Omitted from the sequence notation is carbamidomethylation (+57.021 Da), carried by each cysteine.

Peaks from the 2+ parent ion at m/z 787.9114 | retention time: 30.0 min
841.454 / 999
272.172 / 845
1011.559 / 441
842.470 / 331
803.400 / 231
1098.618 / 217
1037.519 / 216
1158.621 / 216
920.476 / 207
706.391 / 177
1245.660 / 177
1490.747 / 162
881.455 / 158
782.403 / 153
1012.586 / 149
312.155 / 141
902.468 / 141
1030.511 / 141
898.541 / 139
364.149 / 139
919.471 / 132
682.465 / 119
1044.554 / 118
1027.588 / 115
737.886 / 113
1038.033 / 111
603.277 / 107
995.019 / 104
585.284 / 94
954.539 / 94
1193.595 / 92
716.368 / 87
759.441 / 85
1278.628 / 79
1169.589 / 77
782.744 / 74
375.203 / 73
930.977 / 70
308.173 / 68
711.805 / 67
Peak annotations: b3-H2O at 312.155 | b6-H2O at 603.277 | b7-H2O at 716.368 | y7 at 841.454 | y8 at 954.539 | y9 at 1011.559 | y10 at 1158.621 | b11-NH3 at 1169.589 | y11 at 1245.660
Candidate: ESLSFGLPVQQVDR
Conf.: 90%
Molecular formula: C69H111N19O23
Calculated mass: 1573.8100 Da
Precursor error: -1.1 ppm
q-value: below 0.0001
Protein match: NAD+ kinase (MXAN_6541, Q1CY60)
Residues: 57-70
Organism: Myxococcus xanthus
Precursor neutral mass: 1573.808 Da

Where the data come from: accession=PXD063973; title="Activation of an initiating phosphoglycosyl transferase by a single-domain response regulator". organism=Myxococcus xanthus DK 1622. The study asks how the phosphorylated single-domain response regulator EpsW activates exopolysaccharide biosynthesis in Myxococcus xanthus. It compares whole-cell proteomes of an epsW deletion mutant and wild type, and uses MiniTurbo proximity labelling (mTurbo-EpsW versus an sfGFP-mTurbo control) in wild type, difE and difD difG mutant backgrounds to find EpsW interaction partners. Sample details: strain: DK1622 background; material: cells. The enzyme used for digestion was trypsin. Run on Orbitrap Exploris 480, fragmented with HCD.